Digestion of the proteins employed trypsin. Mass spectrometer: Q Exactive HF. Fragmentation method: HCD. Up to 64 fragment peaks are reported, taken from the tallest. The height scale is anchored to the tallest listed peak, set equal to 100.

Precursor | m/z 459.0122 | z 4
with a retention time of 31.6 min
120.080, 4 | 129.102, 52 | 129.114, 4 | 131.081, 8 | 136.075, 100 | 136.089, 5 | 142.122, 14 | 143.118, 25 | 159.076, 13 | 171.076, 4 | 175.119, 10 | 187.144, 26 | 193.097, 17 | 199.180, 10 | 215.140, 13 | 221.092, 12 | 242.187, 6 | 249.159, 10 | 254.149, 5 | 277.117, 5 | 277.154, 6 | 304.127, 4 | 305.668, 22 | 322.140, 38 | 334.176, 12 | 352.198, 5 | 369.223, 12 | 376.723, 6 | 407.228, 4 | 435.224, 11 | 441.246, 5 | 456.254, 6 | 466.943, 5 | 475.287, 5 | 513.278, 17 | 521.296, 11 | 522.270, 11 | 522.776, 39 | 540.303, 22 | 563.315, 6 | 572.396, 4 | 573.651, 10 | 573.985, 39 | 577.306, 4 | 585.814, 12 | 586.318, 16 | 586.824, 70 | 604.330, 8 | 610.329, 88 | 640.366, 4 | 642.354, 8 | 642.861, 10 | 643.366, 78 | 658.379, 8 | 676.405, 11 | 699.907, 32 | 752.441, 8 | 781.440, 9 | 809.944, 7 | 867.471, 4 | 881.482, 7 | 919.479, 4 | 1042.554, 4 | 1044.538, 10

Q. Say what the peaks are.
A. 175.12 y1+ +R | 369.22 y3+ +PP | 456.25 y4+ +S | 513.28 y5+ +G | 610.33 y6+ +P | 305.67 y6++ | 752.44 y7+ +K[Methyl] | 376.72 y7++ | 881.48 y8+ +E | 441.25 y8++ | 1044.54 y9+ +Y | 522.78 y9++ | 586.82 y10++ +K | 643.37 y11++ +I | 699.91 y12++ +I | 466.94 y12+++ | 809.94 y14++ +GY | 540.30 y14+++ | 573.99 y15+++ +T | 215.14 b2+ +IT | 435.22 b4+ +GY | 781.44 b14++ | 521.30 b14+++ | 352.20 y3-NH3+ | 254.15 b3-H2O+ | 187.14 a2+ | 407.23 a4+ | 131.08 internal TG-CO | 159.08 internal TG | 193.10 internal GY-CO | 221.09 internal GY | 242.19 internal IK | 249.16 internal YI-CO | 277.15 internal YI | 304.13 internal TGY-H2O | 322.14 internal TGY | 334.18 internal GYI | 563.32 internal KYEK[Methyl] | 129.11 immonium R | 136.08 immonium Y

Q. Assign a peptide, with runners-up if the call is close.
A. ITGYIIKYEK[Methyl]PGSPPR
Conf.: probable

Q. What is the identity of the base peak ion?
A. m/z 136.075 corresponds to immonium Y, i.e. the immonium ion of tyrosine.

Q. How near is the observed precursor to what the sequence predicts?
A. 0.0 ppm, based on a calculated m/z of 459.0122.

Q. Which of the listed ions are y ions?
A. y1, y3, y4, y5, y6, y7, y8, y9, y10, y11, y12, y14 and y15.